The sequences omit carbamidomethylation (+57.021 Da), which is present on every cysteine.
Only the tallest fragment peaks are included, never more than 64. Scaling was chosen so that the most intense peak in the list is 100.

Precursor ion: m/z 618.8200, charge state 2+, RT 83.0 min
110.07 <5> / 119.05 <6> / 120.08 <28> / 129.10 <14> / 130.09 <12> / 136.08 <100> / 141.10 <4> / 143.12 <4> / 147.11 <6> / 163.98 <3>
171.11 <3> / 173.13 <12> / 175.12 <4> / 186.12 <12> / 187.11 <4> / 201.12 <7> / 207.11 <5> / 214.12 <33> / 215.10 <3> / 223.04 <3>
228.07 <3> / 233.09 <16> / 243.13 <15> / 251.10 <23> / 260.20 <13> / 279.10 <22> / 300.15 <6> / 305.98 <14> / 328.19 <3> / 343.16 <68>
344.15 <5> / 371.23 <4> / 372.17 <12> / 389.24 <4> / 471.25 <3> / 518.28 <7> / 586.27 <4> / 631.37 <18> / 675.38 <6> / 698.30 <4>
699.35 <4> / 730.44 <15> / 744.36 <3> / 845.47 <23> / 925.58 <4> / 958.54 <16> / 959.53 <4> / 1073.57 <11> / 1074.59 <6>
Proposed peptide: YDLDVLEEIK [near certain, 99%]
Modifications: none; Chemical formula: C56H89N11O20; Precursor mass error: -2.5 ppm; Intensity explained: 55%; Bond coverage: 9 of 9; Protein match: Phosphosugar isomerase putative tagatose-6-phosphate ketose/aldose isomerase AgaS (CD630_34490, Q180U7); Position in protein: 296-305; Organism: Clostridioides difficile; Residues whose order the peaks leave open: none
Fragment ions: y1 at 147.11 | y2 at 260.20 | y3 at 389.24 | y4 at 518.28 | y5 at 631.37 | y6 at 730.44 | y7 at 845.47 | y8 at 958.54 | y9 at 1073.57 | b2 at 279.10 | y1-H2O at 129.10 | y1-NH3 at 130.09 | y3-H2O at 371.23 | a2 at 251.10 | internal-DV-CO at 187.11 | internal-DV at 215.10 | internal-LE at 243.13 | internal-LDV at 328.19 | internal-DLD at 344.15 | internal-LEE at 372.17 | immonium Y at 136.08

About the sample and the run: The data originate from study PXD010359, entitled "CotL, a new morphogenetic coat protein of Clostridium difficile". The sample material stems from Clostridioides difficile 630. The peptides come from proteins digested with trypsin. Instrument: Q Exactive HF; fragmentation: HCD.